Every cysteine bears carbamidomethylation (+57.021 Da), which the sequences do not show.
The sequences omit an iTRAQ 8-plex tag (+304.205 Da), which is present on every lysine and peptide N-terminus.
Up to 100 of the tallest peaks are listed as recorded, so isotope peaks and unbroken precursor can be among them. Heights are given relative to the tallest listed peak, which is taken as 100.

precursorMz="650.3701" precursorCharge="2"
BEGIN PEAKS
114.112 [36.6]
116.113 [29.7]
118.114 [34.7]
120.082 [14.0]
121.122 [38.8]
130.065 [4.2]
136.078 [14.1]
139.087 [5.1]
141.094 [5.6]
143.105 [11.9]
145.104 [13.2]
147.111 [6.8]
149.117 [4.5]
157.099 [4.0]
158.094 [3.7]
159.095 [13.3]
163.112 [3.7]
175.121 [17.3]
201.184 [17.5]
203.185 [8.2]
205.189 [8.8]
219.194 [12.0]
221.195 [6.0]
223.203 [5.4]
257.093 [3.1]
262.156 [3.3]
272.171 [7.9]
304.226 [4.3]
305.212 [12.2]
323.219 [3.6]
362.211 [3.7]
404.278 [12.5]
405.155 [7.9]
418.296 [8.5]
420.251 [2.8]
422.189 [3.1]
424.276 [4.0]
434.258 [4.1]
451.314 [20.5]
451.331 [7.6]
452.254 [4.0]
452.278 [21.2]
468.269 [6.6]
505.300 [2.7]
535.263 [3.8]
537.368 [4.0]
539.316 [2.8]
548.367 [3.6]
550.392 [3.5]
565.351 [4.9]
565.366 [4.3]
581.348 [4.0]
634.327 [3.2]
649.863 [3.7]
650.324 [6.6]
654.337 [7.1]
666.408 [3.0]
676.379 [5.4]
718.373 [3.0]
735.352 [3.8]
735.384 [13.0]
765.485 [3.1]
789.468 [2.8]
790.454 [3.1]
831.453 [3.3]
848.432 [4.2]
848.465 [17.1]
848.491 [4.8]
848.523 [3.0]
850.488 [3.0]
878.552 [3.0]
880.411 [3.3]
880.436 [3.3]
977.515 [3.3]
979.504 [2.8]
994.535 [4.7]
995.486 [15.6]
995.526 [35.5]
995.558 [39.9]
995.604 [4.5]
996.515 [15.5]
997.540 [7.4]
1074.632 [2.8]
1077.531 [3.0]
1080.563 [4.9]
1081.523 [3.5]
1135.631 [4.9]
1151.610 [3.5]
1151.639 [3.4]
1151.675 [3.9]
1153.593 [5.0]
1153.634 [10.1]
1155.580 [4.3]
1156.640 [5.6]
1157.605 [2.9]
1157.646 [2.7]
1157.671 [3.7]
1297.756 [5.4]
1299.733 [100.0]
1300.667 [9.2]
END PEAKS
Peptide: FLTVLCSR - 99%
Theoretical neutral mass: 1298.7323 Da
Mass error: -5.2 ppm
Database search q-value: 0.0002
Protein: Annexin (ANXA5, A0ABI7ZFW7)
Organism: Felis catus
Neutral mass: 1298.726 Da
Explained peaks: 175.121 y1 | 262.156 y2 | 422.189 y3 | 535.263 y4 | 634.327 y5 | 735.384 y6 | 848.465 y7 | 452.278 b1 | 565.366 b2 | 666.408 b3 | 765.485 b4 | 878.552 b5 | 158.094 y1-NH3 | 405.155 y3-NH3 | 831.453 y7-NH3 | 537.368 a2 | 1299.733 precursor | 305.212 intact tag | 114.112 reporter ion | 116.113 reporter ion | 118.114 reporter ion | 121.122 reporter ion

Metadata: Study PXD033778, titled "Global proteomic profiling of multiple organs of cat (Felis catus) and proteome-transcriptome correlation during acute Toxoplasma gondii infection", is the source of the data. Organism: Felis catus. Sample details: time: 7 days post-infection. For digestion, trypsin was used. Measurements were performed with TripleTOF 5600 as the instrument.